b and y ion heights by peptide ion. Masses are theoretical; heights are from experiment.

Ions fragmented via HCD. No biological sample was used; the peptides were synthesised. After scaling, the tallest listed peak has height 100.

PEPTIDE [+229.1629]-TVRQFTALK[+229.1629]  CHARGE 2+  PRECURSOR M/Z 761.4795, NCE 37
331.218	25	b1
376.276	100	y1
430.286	18	b2
481.785	6	b6(2+)
489.360	27	y2
517.303	6	b7(2+)
546.840	4	y7(2+)
560.397	22	y3
573.845	6	b8(2+)
586.387	31	b3
596.374	10	y8(2+)
661.445	17	y4
714.446	6	b4
808.513	20	y5
936.572	26	y6
1033.599	13	b7
1146.683	21	b8

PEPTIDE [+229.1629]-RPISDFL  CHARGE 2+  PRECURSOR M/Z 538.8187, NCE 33
132.102	4	y1
279.170	5	y2
342.224	1	b4(2+)
386.271	3	b1
399.737	100	b5(2+)
473.271	10	b6(2+)
691.366	1	y6
798.467	4	b5
945.536	2	b6

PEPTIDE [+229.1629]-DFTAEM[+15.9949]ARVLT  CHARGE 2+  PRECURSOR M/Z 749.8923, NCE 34
120.066	9	y1
233.150	11	y2
345.197	100	b1
488.319	6	y4
492.266	23	b2
559.356	21	y5
584.287	20	b8(2+)
593.313	34	b3
633.821	11	b9(2+)
664.350	35	b4
690.363	21	b10(2+)
706.392	4	y6
793.393	65	b5
906.471	7	y8
940.428	6	b6
1007.519	4	y9
1011.465	5	b7
1154.587	7	y10

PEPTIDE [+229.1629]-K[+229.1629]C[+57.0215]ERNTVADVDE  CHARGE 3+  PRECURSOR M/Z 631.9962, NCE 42
148.060	69	y1
263.087	63	y2
294.218	6	b1(2+)
374.233	6	b2(2+)
438.754	13	b3(2+)
516.805	10	b4(2+)
573.826	8	b5(2+)
587.428	4	b1
624.350	17	b6(2+)
673.884	15	b7(2+)
709.403	15	b8(2+)
766.916	100	b9(2+)
873.964	4	b11(2+)
876.501	2	b3

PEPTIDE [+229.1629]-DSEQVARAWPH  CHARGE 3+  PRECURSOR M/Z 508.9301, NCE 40
156.077	100	y1
253.130	32	y2
345.197	26	b1
432.229	22	b2
508.272	69	b7(2+)
543.791	37	b8(2+)
561.272	34	b3
636.830	24	b9(2+)
689.330	28	b4
737.384	5	y6
788.399	9	b5
836.453	3	y7
859.436	5	b6

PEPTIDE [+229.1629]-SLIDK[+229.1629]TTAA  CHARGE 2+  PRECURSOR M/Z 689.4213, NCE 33
161.092	1	y2
317.202	30	b1
430.286	29	b2
508.331	30	b5(2+)
543.370	22	b3
558.855	43	b6(2+)
609.379	92	b7(2+)
644.897	100	b8(2+)
658.397	97	b4
720.445	77	y5
835.472	19	y6
948.556	16	y7
1061.640	11	y8

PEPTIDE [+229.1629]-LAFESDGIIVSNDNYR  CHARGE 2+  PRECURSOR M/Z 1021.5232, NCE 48
175.119	68	y1
338.182	13	y2
343.254	100	b1
414.291	67	b2
452.225	74	y3
561.360	27	b3
567.252	7	y4
681.295	4	y5
690.402	19	b4
768.327	6	y6
777.434	5	b5
892.461	26	b6
949.483	43	b7
1062.567	9	b8
1150.585	14	y10

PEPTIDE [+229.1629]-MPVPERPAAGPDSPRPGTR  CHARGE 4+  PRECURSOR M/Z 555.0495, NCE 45
175.119	51	y1
215.624	4	y4(2+)
276.167	3	y2
293.675	2	y5(2+)
328.174	2	y9(3+)
342.201	12	y6(2+)
347.181	1	y10(3+)
361.211	100	b1
385.717	85	y7(2+)
430.241	92	y4
443.230	1	y8(2+)
458.263	23	b2
470.268	6	b6(2+)
478.924	2	y14(3+)
491.757	4	y9(2+)
520.268	8	y10(2+)
554.289	6	y16(3+)
555.786	10	y11(2+)
557.332	55	b3
587.311	2	y17(3+)
589.831	4	b9(2+)
591.305	10	y12(2+)
618.342	25	b10(2+)
619.662	8	y18(3+)
639.831	23	y13(2+)
666.868	1	b11(2+)
683.395	3	y6
724.382	21	b12(2+)
767.898	1	b13(2+)
770.427	6	y7
782.403	2	y15(2+)
783.427	6	b5
830.929	2	y16(2+)
894.475	1	b15(2+)
928.990	1	y18(2+)

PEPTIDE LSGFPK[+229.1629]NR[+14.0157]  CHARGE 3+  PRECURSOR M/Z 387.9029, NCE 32
189.135	12	y1
201.123	5	b2
258.145	1	b3
303.178	1	y2
379.248	31	y4(2+)
452.782	5	y5(2+)
481.293	48	y6(2+)
524.809	100	y7(2+)
757.488	3	y4

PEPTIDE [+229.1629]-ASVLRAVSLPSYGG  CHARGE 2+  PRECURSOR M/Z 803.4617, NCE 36
133.061	2	y2
296.124	29	y3
301.207	23	b1
383.156	7	y4
388.239	14	b2
463.803	9	b7(2+)
480.209	100	y5
487.308	14	b3
507.319	38	b8(2+)
563.861	38	b9(2+)
593.293	6	y6
600.392	13	b4
612.387	25	b10(2+)
655.903	65	b11(2+)
737.435	29	b12(2+)
756.493	6	b5
765.946	21	b13(2+)
926.598	7	b7
1013.630	16	b8
1119.616	4	y11
1126.715	38	b9
1218.684	6	y12
1305.716	15	y13
1310.799	10	b11

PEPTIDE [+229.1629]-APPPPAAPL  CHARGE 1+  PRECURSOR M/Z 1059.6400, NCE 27
301.207	3	b1
398.260	5	b2
495.313	2	b3
565.334	15	y6
662.387	12	y7
759.440	100	y8
760.456	5	b6
831.493	11	b7

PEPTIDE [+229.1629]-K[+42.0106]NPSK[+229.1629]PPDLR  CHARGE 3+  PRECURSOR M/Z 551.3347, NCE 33
175.119	6	y1
288.203	100	y2
400.276	5	b1
514.319	6	b2
528.334	14	b5(2+)
569.843	2	y8(2+)
597.336	3	y5
626.864	1	y9(2+)
682.901	64	b8(2+)
739.443	1	b9(2+)